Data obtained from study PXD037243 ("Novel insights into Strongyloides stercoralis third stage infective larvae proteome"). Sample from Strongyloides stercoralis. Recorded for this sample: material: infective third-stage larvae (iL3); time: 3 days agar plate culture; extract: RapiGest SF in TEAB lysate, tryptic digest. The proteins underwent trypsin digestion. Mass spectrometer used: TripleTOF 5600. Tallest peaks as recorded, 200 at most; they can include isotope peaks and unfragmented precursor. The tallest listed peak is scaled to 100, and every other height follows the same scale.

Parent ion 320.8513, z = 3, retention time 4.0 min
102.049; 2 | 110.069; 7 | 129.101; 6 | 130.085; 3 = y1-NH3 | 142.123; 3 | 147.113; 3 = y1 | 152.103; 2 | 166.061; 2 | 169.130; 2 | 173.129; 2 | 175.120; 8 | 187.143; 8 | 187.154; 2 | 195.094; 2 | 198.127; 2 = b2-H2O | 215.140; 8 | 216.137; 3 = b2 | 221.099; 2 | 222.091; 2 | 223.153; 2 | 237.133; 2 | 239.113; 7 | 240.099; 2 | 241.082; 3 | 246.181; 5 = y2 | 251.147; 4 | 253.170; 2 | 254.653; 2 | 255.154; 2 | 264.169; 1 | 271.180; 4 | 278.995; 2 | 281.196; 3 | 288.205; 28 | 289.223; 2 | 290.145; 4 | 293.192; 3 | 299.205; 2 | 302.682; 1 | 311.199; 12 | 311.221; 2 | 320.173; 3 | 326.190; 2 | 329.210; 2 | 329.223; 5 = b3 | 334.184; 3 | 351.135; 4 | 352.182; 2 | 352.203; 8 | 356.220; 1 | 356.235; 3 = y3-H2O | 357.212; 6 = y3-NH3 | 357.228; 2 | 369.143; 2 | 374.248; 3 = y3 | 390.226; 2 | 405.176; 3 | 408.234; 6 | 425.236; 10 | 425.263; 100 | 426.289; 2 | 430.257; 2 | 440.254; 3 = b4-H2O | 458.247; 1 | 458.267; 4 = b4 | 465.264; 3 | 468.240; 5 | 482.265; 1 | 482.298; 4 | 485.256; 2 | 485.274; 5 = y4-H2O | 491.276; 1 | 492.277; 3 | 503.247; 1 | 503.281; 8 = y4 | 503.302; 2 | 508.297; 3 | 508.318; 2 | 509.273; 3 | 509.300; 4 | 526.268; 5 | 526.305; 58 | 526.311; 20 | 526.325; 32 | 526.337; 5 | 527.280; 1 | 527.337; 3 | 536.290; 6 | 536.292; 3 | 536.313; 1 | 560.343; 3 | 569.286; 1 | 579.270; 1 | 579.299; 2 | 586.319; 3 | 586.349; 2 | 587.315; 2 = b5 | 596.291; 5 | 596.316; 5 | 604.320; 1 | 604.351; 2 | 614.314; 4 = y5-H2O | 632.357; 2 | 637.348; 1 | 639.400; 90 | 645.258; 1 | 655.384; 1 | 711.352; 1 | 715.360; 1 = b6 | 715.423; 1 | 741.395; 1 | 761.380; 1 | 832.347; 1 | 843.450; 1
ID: KSLEEQVK
ID confidence: probable
Modified residues: none
Theoretical neutral mass: 959.5288 Da
Error: +3.4 ppm
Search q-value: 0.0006
Order not shown by the fragments: K1-S2